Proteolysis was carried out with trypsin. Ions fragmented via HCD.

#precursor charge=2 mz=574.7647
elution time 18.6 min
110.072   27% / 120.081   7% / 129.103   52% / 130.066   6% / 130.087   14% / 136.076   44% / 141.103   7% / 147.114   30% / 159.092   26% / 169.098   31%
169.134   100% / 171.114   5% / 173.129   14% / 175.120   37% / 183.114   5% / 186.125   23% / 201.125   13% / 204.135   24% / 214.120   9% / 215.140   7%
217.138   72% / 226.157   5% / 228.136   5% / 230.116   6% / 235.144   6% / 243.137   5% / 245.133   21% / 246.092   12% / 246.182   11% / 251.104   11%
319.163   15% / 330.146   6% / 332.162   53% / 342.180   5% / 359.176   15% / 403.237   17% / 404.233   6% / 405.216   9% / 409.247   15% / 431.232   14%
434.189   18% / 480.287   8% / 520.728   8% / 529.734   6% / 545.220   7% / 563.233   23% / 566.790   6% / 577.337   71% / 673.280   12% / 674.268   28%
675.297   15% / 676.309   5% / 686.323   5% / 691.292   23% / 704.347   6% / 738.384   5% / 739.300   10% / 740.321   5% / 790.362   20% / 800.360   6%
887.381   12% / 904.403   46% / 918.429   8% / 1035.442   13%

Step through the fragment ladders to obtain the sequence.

The precursor has m/z 574.7647 and charge 2+, which gives a neutral mass of 1147.515 Da.

For the y series, read from the C-terminus and start from water plus a proton (19.018):
y1 147.114: +128.096 = K
y2 204.135: +57.021 = G
y3 319.163: +115.028 = a gap consistent with D
y4 434.189: +115.026 = D
y5 563.233: +129.044 = E
y6 691.292: +128.059 = Q
y7 790.362: +99.070 = V
y8 904.403: +114.041 = N
y9 1035.442: +131.039 = M
From the end of the y ladder to the whole peptide (MH+): 113.08 = L/I

b ladder, starting at 1.007 for a proton, read from the N-terminus:
b2 245.133: +244.126 = a gap that fits F + P, or L/I + M (order open)
b3 359.176: +114.043 = N

Partial sequence: LMNVQED[115.028 Da]GK. L stands for leucine or isoleucine, which have the same mass.

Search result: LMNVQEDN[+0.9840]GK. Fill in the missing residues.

Gap 115.028 -> N[+0.9840] (115.027)
Its calculated mass is 1147.518 Da, and the precursor gives 1147.515.

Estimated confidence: 99%
Matched peaks:
mz,ion
129.10,y1-H2O
130.09,y1-NH3
147.11,y1
186.13,y2-H2O
204.14,y2
217.14,a2
245.13,b2
319.16,y3
342.18,NVQ internal
359.18,b3
434.19,y4
545.22,y5-H2O
563.23,y5
673.28,y6-H2O
674.27,y6-NH3
691.29,y6
790.36,y7
887.38,y8-NH3
904.40,y8
1035.44,y9